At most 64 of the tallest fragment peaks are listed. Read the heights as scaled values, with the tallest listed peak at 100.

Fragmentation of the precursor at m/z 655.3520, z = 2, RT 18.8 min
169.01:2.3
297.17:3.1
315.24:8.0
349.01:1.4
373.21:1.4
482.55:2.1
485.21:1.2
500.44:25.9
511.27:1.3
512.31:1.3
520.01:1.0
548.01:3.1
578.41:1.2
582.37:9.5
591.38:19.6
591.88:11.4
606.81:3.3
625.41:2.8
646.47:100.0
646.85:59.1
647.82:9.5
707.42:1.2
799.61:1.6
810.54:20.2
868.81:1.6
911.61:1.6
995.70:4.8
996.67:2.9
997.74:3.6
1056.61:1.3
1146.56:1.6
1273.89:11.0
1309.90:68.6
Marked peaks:
- y3-18, 297.17
- y3, 315.24
- y5-18, 482.55
- y5, 500.44
- b12(2+), 582.37
- b6-17, 591.38
- precursor-18(2+), 646.47
- b8, 810.54
- b10, 995.70
- b10 isotope, 996.67
Hits:
  GPVTRPSDGKPAK - very strong, 99%
Modified residues: none; Theoretical neutral mass: 1308.7150 Da; Error: -19.5 ppm; Cleavages seen: 3 of 12; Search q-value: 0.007; Neutral mass: 1308.689 Da; Stretches of unproven order: G1-D8, G9-K10, P11-A12

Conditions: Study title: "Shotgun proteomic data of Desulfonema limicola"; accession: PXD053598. Organism: Desulfonema limicola str. Jadebusen. Conditions of this sample: strain: Jadebusen; material: cells; extract: whole-cell urea/thiourea lysate, tryptic in-solution digest (shotgun). The peptides come from proteins digested with trypsin. Tandem mass spectra were obtained on Bruker Daltonics amaZon series. MS2 resolution: low (0.5 m/z tolerance).